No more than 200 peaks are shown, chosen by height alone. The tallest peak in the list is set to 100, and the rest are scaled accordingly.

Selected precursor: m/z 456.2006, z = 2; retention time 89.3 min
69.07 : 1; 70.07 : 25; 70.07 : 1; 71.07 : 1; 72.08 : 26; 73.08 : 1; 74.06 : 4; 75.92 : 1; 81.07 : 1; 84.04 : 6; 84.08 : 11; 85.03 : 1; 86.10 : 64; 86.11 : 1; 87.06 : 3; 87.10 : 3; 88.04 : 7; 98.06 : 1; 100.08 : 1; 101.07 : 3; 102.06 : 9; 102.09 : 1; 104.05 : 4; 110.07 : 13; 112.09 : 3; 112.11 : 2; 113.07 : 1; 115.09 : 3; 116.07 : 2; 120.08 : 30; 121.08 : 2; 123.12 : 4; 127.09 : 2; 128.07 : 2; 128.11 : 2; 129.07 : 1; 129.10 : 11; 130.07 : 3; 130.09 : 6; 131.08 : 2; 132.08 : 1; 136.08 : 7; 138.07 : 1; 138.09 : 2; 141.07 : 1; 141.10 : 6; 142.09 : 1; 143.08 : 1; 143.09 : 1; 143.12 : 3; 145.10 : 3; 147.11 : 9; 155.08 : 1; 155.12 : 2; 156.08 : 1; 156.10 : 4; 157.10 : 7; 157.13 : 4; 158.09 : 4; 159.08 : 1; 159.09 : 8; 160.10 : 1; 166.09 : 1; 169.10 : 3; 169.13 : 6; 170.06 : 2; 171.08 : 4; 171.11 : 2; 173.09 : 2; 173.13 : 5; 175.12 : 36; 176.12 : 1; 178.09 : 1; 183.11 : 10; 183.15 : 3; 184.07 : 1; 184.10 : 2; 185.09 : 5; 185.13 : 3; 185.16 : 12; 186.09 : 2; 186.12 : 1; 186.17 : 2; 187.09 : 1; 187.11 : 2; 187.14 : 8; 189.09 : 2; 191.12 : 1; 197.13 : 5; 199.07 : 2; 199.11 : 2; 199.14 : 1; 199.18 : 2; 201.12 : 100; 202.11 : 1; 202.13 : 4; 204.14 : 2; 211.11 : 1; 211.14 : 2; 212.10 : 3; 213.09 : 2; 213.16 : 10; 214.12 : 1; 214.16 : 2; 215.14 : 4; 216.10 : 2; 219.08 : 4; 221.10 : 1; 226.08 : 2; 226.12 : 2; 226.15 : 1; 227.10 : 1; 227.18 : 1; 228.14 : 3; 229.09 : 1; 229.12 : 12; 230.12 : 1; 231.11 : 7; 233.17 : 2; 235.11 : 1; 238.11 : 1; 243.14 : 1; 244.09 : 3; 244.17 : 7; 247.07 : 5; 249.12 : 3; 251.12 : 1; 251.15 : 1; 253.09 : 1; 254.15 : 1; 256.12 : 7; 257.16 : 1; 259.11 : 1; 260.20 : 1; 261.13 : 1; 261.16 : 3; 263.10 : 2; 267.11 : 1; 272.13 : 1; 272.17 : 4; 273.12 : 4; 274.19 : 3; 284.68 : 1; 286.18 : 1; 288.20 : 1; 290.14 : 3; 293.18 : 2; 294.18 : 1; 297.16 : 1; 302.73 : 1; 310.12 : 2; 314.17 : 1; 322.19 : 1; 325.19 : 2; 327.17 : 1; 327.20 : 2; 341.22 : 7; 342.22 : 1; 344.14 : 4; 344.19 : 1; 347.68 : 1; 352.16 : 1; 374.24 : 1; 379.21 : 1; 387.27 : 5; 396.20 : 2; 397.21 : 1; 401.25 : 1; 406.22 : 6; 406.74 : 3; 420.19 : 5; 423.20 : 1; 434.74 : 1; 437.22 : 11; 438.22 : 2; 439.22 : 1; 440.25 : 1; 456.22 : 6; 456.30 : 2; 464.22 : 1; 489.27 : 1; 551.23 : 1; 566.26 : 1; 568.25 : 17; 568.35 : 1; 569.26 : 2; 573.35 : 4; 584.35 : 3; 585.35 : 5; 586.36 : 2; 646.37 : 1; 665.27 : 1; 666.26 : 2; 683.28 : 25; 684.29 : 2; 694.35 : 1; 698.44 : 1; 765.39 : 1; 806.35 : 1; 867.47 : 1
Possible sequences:
* DLDMFDR | probable, 95%
Formula: C38H58N10O14S | Calculated mass: 910.3855 Da | Precursor error: +1.3 ppm | Matched intensity: 42% | Observed mass: 910.387 Da | Order taken from the database: D1-L2
Annotation:
175.12 → y1
290.14 → y2
437.22 → y3
568.25 → y4
683.28 → y5
229.12 → b2
344.14 → b3
158.09 → y1-NH3
273.12 → y2-NH3
420.19 → y3-NH3
551.23 → y4-NH3
665.27 → y5-H2O
666.26 → y5-NH3
211.11 → b2-H2O
88.04 → a1
201.12 → a2
219.08 → DM-CO internal
235.11 → FD-CO internal
247.07 → DM internal
263.10 → FD internal
86.10 → immonium L/I
104.05 → immonium M
112.09 → immonium R-NH3
120.08 → immonium F
87.10 → immonium L/I isotope
121.08 → immonium F isotope
176.12 → y1 isotope
202.13 → a2 isotope
438.22 → y3 isotope
569.26 → y4 isotope
684.29 → y5 isotope

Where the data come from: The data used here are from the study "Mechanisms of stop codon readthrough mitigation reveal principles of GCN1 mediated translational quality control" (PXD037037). The study covers Caenorhabditis elegans and Homo sapiens. Digestion enzyme: trypsin. Fragmentation: HCD; instrument: Q Exactive HF.